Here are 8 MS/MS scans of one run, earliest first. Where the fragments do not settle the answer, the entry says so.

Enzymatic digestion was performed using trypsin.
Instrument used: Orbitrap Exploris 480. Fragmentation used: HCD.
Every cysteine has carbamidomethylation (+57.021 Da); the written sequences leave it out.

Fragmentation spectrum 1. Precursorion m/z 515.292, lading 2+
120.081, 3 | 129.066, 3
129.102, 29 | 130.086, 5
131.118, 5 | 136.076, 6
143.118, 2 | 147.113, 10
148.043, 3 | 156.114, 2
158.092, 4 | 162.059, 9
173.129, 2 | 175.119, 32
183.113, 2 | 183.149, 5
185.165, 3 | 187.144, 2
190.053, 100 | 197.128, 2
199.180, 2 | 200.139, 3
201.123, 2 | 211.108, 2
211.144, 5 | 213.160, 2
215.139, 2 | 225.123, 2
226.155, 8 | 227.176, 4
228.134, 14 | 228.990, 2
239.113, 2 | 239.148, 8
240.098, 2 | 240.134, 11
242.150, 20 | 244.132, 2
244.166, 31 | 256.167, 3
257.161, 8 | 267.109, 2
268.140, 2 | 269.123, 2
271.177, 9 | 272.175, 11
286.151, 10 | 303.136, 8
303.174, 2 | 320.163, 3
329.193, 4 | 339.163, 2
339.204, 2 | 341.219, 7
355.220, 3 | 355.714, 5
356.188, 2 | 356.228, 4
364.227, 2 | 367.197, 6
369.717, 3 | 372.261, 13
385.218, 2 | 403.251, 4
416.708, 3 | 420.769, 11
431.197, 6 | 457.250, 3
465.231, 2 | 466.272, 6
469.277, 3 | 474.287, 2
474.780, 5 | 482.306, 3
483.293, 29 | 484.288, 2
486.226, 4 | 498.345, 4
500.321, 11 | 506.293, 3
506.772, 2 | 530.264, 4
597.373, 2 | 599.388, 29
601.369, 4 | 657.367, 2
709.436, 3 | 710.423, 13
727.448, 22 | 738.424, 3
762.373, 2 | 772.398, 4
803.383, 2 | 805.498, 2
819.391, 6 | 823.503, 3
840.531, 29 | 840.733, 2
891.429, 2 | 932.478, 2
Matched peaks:
- 129.102: y1-H2O
- 130.086: y1-NH3
- 147.113: y1
- 162.059: a1
- 190.053: b1
- 200.139: internal QV-CO
- 226.155: y2-H2O
- 228.134: internal QV
- 242.150: y4-NH3 2+
- 244.166: y2
- 257.161: internal QK
- 303.136: b2
- 341.219: internal LQV
- 355.714: y6-NH3 2+
- 356.228: internal VQK
- 364.227: y6 2+
- 367.197: b3-CH4SO
- 372.261: y3
- 420.769: y7 2+
- 431.197: b3
- 469.277: internal LQVQ
- 482.306: y4-H2O
- 483.293: y4-NH3
- 484.288: internal QVQK
- 500.321: y4
- 530.264: b4
- 599.388: y5
- 710.423: y6-NH3
- 727.448: y6
- 823.503: y7-NH3
- 840.531: y7
Proposed peptide: (ac)-M(ox)LQVQKPK 99%

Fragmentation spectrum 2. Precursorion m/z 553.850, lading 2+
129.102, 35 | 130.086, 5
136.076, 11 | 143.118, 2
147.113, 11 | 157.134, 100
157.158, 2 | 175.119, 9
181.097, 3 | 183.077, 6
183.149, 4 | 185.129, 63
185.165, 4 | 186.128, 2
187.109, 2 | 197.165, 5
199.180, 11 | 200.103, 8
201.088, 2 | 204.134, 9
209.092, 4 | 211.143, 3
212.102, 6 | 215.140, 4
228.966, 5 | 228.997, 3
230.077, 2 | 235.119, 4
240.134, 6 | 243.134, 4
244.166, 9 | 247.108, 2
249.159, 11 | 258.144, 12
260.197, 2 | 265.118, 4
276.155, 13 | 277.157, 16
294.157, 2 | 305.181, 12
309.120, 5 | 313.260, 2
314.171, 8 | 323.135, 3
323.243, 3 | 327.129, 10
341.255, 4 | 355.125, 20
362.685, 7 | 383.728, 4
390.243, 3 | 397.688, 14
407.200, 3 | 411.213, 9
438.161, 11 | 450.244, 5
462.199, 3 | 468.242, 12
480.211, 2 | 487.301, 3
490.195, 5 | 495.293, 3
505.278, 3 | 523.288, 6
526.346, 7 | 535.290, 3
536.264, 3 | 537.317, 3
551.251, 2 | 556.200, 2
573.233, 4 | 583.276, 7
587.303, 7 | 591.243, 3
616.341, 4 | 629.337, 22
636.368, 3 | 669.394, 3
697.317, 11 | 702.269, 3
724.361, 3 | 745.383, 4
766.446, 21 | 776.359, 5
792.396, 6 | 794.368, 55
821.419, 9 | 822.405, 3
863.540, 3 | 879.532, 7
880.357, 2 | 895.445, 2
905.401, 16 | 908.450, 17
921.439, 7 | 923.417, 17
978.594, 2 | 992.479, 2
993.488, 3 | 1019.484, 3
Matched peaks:
- 129.102: y1-H2O
- 130.086: y1-NH3
- 147.113: y1
- 211.143: b2-NH3
- 244.166: y2
- 313.260: a3
- 323.243: b3-H2O
- 341.255: b3
- 383.728: y7 2+
- 669.394: y6
- 766.446: y7
- 863.540: b8
- 879.532: y8
- 978.594: y9
Proposed peptide: KVLPPQSIPK 90%

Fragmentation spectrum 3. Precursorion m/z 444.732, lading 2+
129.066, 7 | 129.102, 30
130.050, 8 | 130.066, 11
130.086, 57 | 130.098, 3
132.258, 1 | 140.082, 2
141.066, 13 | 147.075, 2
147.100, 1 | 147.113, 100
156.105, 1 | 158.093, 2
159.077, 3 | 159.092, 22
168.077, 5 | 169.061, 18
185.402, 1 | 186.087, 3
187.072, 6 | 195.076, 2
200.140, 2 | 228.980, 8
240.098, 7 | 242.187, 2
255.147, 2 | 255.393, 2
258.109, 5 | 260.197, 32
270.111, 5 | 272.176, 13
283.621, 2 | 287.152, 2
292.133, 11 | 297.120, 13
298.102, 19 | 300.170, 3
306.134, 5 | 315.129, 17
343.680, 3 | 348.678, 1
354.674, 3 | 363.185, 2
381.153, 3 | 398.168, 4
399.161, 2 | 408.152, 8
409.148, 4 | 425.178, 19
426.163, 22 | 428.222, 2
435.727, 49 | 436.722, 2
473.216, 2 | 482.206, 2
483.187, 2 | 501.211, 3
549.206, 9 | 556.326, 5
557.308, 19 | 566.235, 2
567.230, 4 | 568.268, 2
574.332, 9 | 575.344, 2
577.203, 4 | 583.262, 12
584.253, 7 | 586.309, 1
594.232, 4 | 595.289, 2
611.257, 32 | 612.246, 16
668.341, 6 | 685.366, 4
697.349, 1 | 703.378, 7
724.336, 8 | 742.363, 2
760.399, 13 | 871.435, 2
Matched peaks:
- 129.102: y1-H2O
- 130.086: y1-NH3
- 147.113: y1
- 158.093: a2
- 159.077: internal GE-CO
- 159.092: Imm-W
- 168.077: b2-H2O
- 169.061: b2-NH3
- 186.087: b2
- 187.072: internal GE
- 240.098: internal EQ-H2O
- 242.187: y2-H2O
- 258.109: internal EQ
- 260.197: y2
- 272.176: internal WI-CO
- 297.120: b3-H2O
- 298.102: b3-NH3
- 300.170: internal WI
- 315.129: b3
- 343.680: y5-NH3 2+
- 425.178: b4-H2O
- 426.163: b4-NH3
- 435.727: parent-H2O 2+
- 501.211: internal GEQW
- 556.326: y4-H2O
- 557.308: y4-NH3
- 574.332: y4
- 611.257: b5-H2O
- 612.246: b5-NH3
- 685.366: y5-H2O
- 703.378: y5
- 724.336: b6-H2O
- 760.399: y6
Proposed peptide: QGEQWIK 99%

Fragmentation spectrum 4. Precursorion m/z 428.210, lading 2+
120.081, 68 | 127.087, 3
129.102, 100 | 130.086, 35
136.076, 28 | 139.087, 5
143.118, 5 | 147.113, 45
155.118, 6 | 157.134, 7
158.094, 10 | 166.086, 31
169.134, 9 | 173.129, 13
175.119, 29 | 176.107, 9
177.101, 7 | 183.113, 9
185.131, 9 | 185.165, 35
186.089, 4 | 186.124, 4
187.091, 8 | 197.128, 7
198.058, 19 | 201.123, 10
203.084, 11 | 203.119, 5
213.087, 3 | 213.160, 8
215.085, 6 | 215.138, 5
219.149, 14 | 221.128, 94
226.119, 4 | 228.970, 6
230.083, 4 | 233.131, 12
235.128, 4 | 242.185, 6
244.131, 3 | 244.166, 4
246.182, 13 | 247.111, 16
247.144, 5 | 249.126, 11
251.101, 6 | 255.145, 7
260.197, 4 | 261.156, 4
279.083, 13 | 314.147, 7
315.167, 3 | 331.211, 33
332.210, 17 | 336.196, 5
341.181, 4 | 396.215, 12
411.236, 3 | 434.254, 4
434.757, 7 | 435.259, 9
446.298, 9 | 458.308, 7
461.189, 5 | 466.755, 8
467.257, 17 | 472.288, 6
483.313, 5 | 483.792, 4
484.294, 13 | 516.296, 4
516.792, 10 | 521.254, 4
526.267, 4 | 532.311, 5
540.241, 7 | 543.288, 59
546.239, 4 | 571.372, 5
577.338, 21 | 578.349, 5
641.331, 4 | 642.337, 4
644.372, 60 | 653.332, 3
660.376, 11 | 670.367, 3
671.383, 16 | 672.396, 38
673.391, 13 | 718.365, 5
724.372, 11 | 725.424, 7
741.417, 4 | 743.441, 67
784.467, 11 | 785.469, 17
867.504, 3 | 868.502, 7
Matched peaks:
- 129.102: y1-H2O
- 130.086: y1-NH3
- 147.113: y1
- 215.085: b2-CH4SO
- 215.138: y4-NH3 2+
- 246.182: y2
- 279.083: b2
- 446.298: y4
- 546.239: b5-CH4SO
- 577.338: y5
- 660.376: y6-CH4SO
- 724.372: y6
Proposed peptide: MM(ox)MSLVK 80% or M(ox)MMSLVK 5%
The site of the modification is ambiguous.
Probably mixed in: TFVM(ox)IKPDGVR (3+, m/z 426.90): y1 175.119, y3 331.211, y5 543.288, y6 671.383, y7 784.467

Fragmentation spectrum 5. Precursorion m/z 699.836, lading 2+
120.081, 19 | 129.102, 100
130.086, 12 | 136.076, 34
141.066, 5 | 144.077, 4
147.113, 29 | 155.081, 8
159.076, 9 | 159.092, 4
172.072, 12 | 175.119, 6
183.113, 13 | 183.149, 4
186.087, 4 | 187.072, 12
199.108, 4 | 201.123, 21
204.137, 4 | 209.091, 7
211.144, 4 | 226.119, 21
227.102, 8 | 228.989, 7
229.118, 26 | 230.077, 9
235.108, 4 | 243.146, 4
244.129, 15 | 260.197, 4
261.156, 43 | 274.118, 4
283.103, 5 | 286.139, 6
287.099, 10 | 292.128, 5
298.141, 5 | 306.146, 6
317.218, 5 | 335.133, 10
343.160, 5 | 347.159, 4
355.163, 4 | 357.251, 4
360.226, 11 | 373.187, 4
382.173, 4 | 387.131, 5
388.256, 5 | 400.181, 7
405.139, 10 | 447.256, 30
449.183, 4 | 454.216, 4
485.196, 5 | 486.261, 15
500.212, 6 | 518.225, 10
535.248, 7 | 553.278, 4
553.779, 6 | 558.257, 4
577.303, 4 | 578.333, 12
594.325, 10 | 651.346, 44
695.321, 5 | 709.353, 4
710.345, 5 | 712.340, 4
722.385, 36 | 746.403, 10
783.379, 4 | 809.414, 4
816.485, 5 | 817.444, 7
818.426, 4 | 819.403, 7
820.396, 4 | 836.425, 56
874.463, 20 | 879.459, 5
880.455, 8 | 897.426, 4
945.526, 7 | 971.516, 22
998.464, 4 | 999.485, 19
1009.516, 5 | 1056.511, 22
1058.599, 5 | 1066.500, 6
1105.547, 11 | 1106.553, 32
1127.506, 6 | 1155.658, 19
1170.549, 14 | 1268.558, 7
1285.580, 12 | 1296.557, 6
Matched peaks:
- 120.081: Imm-F
- 129.102: y1-H2O
- 130.086: y1-NH3
- 136.076: Imm-Y
- 144.077: internal NG-CO
- 147.113: y1
- 172.072: internal NG
- 186.087: internal NA
- 201.123: a2
- 229.118: b2
- 230.077: internal DN
- 235.108: internal FS
- 243.146: y2-H2O
- 244.129: y2-NH3
- 261.156: y2
- 274.118: internal GFS-H2O
- 287.099: internal DNG
- 292.128: internal GFS
- 335.133: internal NGY
- 343.160: b3
- 360.226: y3
- 382.173: b4-H2O
- 400.181: b4
- 447.256: y4
- 577.303: y5-NH3
- 594.325: y5
- 651.346: y6
- 722.385: y7
- 819.403: y8-NH3
- 836.425: y8
- 999.485: y9
- 1056.511: y10
- 1170.549: y11
- 1268.558: y12-NH3
- 1285.580: y12
Proposed peptide: LDNGYNAGFSVNK 99%
Probably mixed in: GEVFAAHANTEPGAGSDVAGIK (3+, m/z 700.01): b2 187.072, y2 260.197, b3 286.139, y3 317.218, y4 388.256, b7 712.340, y8 746.403, b8 783.379, y9 817.444, y10 874.463, b9 897.426, y11 971.516, b10 998.464, b11 1127.506

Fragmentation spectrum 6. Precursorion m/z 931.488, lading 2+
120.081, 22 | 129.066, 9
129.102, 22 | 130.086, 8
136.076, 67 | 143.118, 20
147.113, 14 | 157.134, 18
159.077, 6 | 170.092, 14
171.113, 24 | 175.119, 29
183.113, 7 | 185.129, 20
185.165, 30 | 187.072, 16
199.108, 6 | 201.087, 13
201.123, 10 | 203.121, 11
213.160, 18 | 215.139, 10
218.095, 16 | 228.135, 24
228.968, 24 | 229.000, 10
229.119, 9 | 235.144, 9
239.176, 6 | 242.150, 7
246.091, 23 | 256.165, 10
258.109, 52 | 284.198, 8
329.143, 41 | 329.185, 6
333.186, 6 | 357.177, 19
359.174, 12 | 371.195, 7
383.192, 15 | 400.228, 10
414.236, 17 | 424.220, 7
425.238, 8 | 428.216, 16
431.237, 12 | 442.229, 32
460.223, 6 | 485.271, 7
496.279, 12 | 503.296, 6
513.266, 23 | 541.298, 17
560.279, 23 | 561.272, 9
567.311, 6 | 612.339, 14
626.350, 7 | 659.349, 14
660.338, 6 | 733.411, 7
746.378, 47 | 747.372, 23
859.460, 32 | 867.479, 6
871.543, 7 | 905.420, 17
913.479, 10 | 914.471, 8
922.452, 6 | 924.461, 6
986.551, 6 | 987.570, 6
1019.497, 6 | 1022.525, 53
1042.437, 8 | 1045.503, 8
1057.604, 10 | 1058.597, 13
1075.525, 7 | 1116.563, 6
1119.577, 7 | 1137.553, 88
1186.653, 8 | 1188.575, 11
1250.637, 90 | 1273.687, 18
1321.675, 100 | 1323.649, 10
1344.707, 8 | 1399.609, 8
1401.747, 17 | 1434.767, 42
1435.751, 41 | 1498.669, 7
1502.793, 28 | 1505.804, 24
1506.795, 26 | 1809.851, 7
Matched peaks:
- 129.066: internal AG
- 136.076: Imm-Y
- 143.118: a2
- 157.134: internal AL-CO
- 159.077: internal GE-CO
- 171.113: b2
- 175.119: y1
- 183.113: internal LS-H2O
- 185.129: internal AL
- 187.072: internal GE
- 201.087: internal EA
- 201.123: internal LS
- 228.135: b3
- 229.119: internal LD
- 256.165: internal ALA
- 258.109: internal EQ
- 329.143: internal AGEA
- 329.185: a4
- 357.177: b4
- 371.195: internal GEAL
- 428.216: b5
- 431.237: y3
- 541.298: b6
- 560.279: y4
- 612.339: b7
- 659.349: y5
- 746.378: y6
- 859.460: y7
- 1022.525: y8
- 1137.553: y9
- 1250.637: y10
- 1321.675: y11
- 1434.767: y12
- 1505.804: y13
- 1506.795: y13 isotope
Proposed peptide: VAGEALALDYLSVEQQR 99%

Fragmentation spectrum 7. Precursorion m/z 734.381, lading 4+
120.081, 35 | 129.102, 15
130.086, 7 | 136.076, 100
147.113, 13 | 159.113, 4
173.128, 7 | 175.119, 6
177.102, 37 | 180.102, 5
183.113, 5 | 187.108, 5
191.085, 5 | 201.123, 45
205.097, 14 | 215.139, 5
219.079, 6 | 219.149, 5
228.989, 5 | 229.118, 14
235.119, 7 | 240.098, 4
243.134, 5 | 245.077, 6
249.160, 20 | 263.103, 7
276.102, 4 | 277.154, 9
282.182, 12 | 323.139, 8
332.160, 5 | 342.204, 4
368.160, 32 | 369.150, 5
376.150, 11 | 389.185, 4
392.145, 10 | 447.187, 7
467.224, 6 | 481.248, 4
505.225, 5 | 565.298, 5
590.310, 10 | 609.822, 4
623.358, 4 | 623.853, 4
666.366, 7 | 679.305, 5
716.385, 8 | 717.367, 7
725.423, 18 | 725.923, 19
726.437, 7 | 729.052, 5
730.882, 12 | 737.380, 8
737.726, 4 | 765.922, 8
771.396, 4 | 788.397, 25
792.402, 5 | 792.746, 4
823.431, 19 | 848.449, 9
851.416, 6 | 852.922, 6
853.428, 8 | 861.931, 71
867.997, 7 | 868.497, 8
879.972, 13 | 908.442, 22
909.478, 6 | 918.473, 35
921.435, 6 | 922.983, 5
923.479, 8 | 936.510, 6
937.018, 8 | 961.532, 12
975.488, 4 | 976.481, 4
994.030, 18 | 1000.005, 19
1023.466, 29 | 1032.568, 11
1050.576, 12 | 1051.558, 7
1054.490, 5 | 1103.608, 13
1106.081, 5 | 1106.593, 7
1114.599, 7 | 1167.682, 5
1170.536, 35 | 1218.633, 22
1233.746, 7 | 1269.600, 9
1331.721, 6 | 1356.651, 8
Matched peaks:
- 129.102: y1-H2O
- 130.086: y1-NH3
- 136.076: Imm-Y
- 147.113: y1
- 201.123: a2
- 229.118: b2
- 342.204: internal LDL
- 376.150: b3
- 389.185: internal LM(ox)Q
- 447.187: b4
- 565.298: y5
- 623.358: y11 2+
- 716.385: y13 2+
- 765.922: y14 2+
- 792.402: y21 3+
- 823.431: y15 2+
- 879.972: y16 2+
- 936.510: y17 2+
- 937.018: y17 2+ isotope
- 994.030: y18 2+
- 1050.576: y19 2+
- 1106.081: y20-NH3 2+
- 1106.593: y20-NH3 2+ isotope
- 1114.599: y20 2+
Proposed peptide: DIM(ox)ALM(ox)QLDLLDVADKEGRPLPYSAK 99%

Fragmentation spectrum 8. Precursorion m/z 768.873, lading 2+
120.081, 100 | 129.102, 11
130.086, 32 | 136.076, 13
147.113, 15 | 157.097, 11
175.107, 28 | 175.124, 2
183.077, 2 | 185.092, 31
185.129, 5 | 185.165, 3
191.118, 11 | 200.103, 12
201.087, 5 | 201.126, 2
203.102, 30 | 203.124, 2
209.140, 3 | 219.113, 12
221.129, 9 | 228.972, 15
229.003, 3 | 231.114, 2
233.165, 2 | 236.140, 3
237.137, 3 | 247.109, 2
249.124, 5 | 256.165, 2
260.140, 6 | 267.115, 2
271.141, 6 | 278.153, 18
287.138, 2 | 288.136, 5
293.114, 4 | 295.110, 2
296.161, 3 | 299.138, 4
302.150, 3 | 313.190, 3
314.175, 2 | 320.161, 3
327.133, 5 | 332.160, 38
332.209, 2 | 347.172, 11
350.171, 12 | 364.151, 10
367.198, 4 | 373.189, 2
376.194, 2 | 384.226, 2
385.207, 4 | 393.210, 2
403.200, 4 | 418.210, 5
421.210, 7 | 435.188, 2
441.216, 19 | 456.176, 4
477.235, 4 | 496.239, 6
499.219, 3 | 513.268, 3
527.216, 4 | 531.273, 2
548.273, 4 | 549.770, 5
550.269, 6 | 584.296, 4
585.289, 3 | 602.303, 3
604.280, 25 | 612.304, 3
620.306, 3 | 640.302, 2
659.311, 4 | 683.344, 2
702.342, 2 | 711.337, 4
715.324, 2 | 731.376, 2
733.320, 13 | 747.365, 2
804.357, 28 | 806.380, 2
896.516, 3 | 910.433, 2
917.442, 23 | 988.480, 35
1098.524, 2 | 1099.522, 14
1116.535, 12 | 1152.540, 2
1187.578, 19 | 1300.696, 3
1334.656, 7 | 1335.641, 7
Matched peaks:
- 120.081: Imm-F
- 129.102: y1-H2O
- 130.086: y1-NH3
- 136.076: Imm-Y
- 147.113: y1
- 175.107: a2
- 183.077: internal AE-H2O
- 185.092: b2-H2O
- 185.129: internal AL
- 191.118: internal FA-CO
- 200.103: internal AQ
- 201.087: internal AE
- 203.102: b2
- 219.113: internal FA
- 221.129: internal TF-CO
- 231.114: internal TF-H2O
- 249.124: internal TF
- 256.165: internal ALA
- 267.115: internal YM-CO
- 271.141: internal AQA
- 278.153: y2
- 293.114: internal EY
- 295.110: internal YM
- 299.138: internal YY-CO
- 302.150: internal TFA-H2O
- 320.161: internal TFA
- 327.133: internal YY
- 332.160: b3-H2O
- 347.172: internal FAQ
- 350.171: b3
- 364.151: internal AEY
- 384.226: internal AQAL
- 385.207: internal ALAE
- 393.210: a4
- 403.200: b4-H2O
- 418.210: internal FAQA
- 421.210: b4
- 441.216: y3
- 456.176: internal EYY
- 477.235: internal LAEY
- 527.216: internal AEYY
- 549.770: y9-H2O 2+
- 550.269: y9-H2O 2+ isotope
- 585.289: y10-H2O 2+
- 604.280: y4
- 620.306: b6
- 659.311: y11-NH3 2+
- 733.320: y5
- 804.357: y6
- 917.442: y7
- 988.480: y8
- 1098.524: y9-H2O
- 1116.535: y9
- 1187.578: y10
- 1334.656: y11
Proposed peptide: TTFAQALAEYYMK 99%